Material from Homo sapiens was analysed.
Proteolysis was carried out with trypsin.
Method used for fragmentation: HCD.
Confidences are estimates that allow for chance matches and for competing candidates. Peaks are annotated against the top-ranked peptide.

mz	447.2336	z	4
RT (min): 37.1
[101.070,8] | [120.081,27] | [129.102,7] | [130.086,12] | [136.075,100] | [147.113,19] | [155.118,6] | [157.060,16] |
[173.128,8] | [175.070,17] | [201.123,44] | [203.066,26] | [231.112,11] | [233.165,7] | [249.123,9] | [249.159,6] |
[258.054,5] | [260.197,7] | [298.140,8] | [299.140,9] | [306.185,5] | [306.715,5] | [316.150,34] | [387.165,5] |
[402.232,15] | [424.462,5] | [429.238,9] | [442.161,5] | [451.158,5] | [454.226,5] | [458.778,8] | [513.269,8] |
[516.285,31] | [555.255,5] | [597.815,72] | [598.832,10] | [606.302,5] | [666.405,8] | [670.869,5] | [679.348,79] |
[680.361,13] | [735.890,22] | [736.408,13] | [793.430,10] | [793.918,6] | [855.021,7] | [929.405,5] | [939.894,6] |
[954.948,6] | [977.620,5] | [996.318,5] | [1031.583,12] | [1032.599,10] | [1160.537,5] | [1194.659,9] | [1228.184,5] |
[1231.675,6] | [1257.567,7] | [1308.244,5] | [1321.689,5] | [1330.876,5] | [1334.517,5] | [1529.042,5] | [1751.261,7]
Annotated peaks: y1 147.11; y2 260.20; y6^2 402.23; y7^2 458.78; y7^3 306.19; y8^2 516.29; y9^2 597.82; y10^2 679.35; y11^2 735.89; b2 201.12; b3 316.15; b4 429.24; y1-H2O 129.10; y1-NH3 130.09; b3-H2O 298.14; a2 173.13; int(SD-CO) 175.07; int(SD) 203.07; int(YYD) 442.16; Y immonium 136.08
Proposed peptide: LSDLYYDIHRSYLK - 99%
Molecular formula: C83H124N20O24
Calculated mass: 1784.9097 Da
Error: -2.5 ppm
Bond coverage: 9 of 13
Neutral mass: 1784.905 Da
Residues the ladder does not order: L1-S2, H9-Y12